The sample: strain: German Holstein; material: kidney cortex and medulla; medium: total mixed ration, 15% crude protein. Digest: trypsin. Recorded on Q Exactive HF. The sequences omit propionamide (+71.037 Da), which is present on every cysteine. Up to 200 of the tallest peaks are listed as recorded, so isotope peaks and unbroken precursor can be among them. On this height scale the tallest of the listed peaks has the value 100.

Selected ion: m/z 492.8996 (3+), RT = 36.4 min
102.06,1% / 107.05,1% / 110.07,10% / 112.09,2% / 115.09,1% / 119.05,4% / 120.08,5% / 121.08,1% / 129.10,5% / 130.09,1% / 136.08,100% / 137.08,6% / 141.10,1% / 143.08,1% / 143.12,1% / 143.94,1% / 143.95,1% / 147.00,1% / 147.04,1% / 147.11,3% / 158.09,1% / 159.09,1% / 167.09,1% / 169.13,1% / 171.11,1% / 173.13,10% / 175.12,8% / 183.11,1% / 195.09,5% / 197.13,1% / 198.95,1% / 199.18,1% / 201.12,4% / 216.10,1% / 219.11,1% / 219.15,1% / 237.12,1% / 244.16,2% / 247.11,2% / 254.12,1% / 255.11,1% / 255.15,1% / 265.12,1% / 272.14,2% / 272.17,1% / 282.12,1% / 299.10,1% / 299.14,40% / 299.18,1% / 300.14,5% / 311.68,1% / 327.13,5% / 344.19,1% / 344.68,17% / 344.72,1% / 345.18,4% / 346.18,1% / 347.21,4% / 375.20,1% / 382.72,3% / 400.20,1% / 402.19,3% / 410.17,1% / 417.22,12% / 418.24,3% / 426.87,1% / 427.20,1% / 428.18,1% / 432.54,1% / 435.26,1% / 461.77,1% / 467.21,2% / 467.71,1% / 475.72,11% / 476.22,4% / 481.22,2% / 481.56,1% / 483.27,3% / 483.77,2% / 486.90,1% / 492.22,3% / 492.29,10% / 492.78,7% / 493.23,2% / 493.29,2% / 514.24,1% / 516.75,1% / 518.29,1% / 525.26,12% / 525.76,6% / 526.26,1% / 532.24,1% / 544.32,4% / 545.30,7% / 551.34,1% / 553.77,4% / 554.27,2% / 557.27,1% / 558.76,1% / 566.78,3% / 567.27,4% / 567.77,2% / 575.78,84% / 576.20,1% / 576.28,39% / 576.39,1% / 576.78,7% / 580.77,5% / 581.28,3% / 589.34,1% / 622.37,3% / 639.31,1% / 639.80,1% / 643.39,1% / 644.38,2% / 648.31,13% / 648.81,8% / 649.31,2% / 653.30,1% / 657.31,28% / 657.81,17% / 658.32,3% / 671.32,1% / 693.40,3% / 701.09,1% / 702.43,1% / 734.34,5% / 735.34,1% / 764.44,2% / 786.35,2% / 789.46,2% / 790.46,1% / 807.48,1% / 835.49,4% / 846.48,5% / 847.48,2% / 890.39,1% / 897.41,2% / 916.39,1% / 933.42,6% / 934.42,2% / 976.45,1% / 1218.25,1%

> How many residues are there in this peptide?
Its length is 11 residues.

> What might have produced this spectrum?
YYTVFDRDQNR
Certainty: very high, 99%

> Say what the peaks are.
- 175.12: y1
- 417.22: y3
- 532.24: y4
- 344.68: y5++
- 402.19: y6++
- 475.72: y7++
- 525.26: y8++
- 575.78: y9++
- 657.31: y10++
- 327.13: b2
- 428.18: b3
- 158.09: y1-NH3
- 272.14: y2-NH3
- 400.20: y3-NH3
- 514.24: y4-H2O
- 671.32: y5-NH3
- 786.35: y6-NH3
- 933.42: y7-NH3
- 467.21: y7-NH3++
- 516.75: y8-NH3++
- 566.78: y9-H2O++
- 567.27: y9-NH3++
- 648.31: y10-H2O++
- 410.17: b3-H2O
- 299.14: a2
- 486.90: precursor-H2O+++
- 173.13: int TV-CO
- 183.11: int TV-H2O
- 201.12: int TV
- 237.12: int YT-CO
- 247.11: int YT-H2O
- 265.12: int YT
- 112.09: immonium R-NH3
- 120.08: immonium F
- 136.08: immonium Y
- 121.08: immonium F 13C
- 137.08: immonium Y 13C
- 300.14: a2 13C
- 345.18: y5++ 13C
- 467.71: y7-NH3++ 13C
- 476.22: y7++ 13C
- 525.76: y8++ 13C
- 526.26: y8++ 13C2
- 567.77: y9-NH3++ 13C
- 576.28: y9++ 13C
- 576.78: y9++ 13C2
- 648.81: y10-H2O++ 13C
- 649.31: y10-H2O++ 13C2
- 657.81: y10++ 13C
- 658.32: y10++ 13C2
- 934.42: y7-NH3 13C
Likely also present: HGSLGFLPR (2+), giving b2 195.09, y2 272.17, y5 589.34, y6 702.43, y7 789.46, y8 846.48